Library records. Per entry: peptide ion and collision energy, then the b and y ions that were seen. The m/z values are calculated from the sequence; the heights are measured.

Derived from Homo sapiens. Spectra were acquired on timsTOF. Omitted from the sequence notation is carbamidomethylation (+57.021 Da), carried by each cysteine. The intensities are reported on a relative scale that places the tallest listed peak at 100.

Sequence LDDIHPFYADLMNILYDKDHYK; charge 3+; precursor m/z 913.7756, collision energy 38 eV
447.235 ... 32.0 "y3"
457.229 ... 41.3 "b4"
484.727 ... 44.0 "y7^2+"
541.269 ... 38.0 "y8^2+"
594.272 ... 42.0 "b10^2+"
594.288 ... 39.3 "b5"
650.814 ... 66.7 "b11^2+"
690.357 ... 49.3 "y5"
691.341 ... 42.0 "b6"
773.356 ... 82.0 "b13^2+"
805.384 ... 26.0 "y6"
838.409 ... 32.0 "b7"
886.440 ... 24.7 "b15^2+"
968.447 ... 100.0 "y7"
1025.485 ... 58.6 "b17^2+"
1073.519 ... 27.3 "y17^2+"
1081.531 ... 16.7 "y8"
1308.658 ... 24.7 "y10"

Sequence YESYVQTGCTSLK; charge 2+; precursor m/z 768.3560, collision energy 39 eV
293.113 ... 100.0 "b2"
347.229 ... 45.7 "y3"
380.145 ... 65.6 "b3"
448.277 ... 41.1 "y4"
543.209 ... 58.3 "b4"
642.277 ... 35.1 "b5"
665.329 ... 23.2 "y6"
766.376 ... 60.9 "y7"
770.336 ... 49.7 "b6"
871.383 ... 47.7 "b7"
894.435 ... 57.6 "y8"
993.503 ... 70.8 "y9"
1156.567 ... 25.8 "y10"
1243.599 ... 31.1 "y11"
1372.641 ... 37.7 "y12"

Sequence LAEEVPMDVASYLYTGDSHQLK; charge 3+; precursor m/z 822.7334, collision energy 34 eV
185.128 ... 84.2 "b2"
314.171 ... 100.0 "b3"
443.214 ... 41.7 "b4"
443.225 ... 42.5 "y8^2+"
1039.972 ... 56.1 "b19^2+"
1077.015 ... 81.3 "y19^2+"
1141.536 ... 74.1 "y20^2+"
1142.540 ... 51.1 "b11"
1177.054 ... 39.6 "y21^2+"

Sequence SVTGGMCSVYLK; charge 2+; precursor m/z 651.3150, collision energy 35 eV
288.155 ... 99.2 "b3"
423.260 ... 32.3 "y3"
522.329 ... 61.4 "y4"
609.361 ... 83.4 "y5"
693.269 ... 63.0 "b7"
769.391 ... 100.0 "y6"
879.370 ... 25.2 "b9"
900.432 ... 39.4 "y7"
957.453 ... 29.1 "y8"
1014.475 ... 72.5 "y9"
1115.522 ... 33.9 "y10"